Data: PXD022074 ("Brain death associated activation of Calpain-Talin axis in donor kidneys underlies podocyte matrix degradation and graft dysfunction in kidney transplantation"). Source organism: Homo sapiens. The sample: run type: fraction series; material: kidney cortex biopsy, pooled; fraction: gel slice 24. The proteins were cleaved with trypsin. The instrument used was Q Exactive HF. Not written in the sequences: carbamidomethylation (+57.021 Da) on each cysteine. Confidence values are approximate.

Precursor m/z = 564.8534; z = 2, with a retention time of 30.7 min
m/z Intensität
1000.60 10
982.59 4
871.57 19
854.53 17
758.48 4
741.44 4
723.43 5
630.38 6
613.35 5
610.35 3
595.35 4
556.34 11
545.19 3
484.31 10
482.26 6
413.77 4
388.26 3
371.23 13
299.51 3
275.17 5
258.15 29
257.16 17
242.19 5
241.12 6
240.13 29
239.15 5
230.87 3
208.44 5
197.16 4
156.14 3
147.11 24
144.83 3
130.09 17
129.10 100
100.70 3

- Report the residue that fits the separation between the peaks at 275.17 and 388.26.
  Here the gap is 113.09, a match for leucine or isoleucine (L/I) with its residue mass of 113.08.

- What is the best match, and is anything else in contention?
  KELKELIQK
Est. probability: 0.99

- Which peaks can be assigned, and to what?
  [(129.10, "y1-H2O"), (130.09, "y1-NH3"), (147.11, "y1"), (240.13, "b2-H2O"), (241.12, "b2-NH3"), (242.19, "int(LK)"), (257.16, "y2-H2O"), (258.15, "b2"), (275.17, "y2"), (371.23, "b3"), (388.26, "y3"), (484.31, "y4-NH3"), (556.34, "parent-NH3²⁺"), (610.35, "b5-H2O"), (613.35, "y5-NH3"), (630.38, "y5"), (723.43, "b6-H2O"), (741.44, "b6"), (758.48, "y6"), (854.53, "b7"), (871.57, "y7"), (982.59, "b8"), (1000.60, "y8")]

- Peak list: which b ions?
  b2, b3, b6, b7 and b8.